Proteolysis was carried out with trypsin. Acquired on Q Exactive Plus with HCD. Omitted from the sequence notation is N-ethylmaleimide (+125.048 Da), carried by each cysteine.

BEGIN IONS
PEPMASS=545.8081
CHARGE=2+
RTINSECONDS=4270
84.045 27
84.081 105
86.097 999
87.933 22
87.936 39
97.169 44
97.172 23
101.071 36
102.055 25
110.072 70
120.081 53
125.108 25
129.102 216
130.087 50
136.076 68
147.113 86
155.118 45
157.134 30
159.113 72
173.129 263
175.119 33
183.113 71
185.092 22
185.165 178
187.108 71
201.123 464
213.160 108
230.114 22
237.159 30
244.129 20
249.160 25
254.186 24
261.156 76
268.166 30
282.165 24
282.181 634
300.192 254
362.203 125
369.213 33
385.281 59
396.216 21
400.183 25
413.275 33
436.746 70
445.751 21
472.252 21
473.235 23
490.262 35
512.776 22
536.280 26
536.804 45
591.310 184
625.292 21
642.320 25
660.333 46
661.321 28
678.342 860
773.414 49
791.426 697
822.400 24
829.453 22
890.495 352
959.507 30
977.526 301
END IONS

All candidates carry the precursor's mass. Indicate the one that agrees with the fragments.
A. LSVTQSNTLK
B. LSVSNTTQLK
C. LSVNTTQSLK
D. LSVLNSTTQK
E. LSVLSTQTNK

The answer is LSVLSTQTNK, option E. Matches among the b and y ions: 8 for A, 8 for B, 8 for C, 10 for D and 14 for E.

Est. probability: 0.99
Matched peaks: 86.097 = Imm-L/I, 678.342 = y6, 791.426 = y7, 282.181 = b3-H2O, 201.123 = b2, 890.495 = y8, 977.526 = y9, 173.129 = a2, 300.192 = b3, 129.102 = y1-H2O, 591.310 = y5, 185.165 = internal-VL-CO, 362.203 = y3, 213.160 = internal-VL, 84.081 = Imm-K-NH3, 147.113 = y1, 261.156 = y2, 159.113 = internal-SV-CO, 183.113 = b2-H2O, 187.108 = internal-SV, 436.746 = y8-H2O++, 385.281 = a4, 130.087 = y1-NH3, 773.414 = y7-H2O, 660.333 = y6-H2O, 536.804 = p-H2O++, 101.071 = Imm-Q, 490.262 = y4, 413.275 = b4, 959.507 = y9-H2O, 661.321 = y6-NH3, 84.045 = Imm-Q-NH3, 473.235 = y4-NH3, 230.114 = internal-TQ, 445.751 = y8++, 396.216 = y7++, 472.252 = y4-H2O, 244.129 = y2-NH3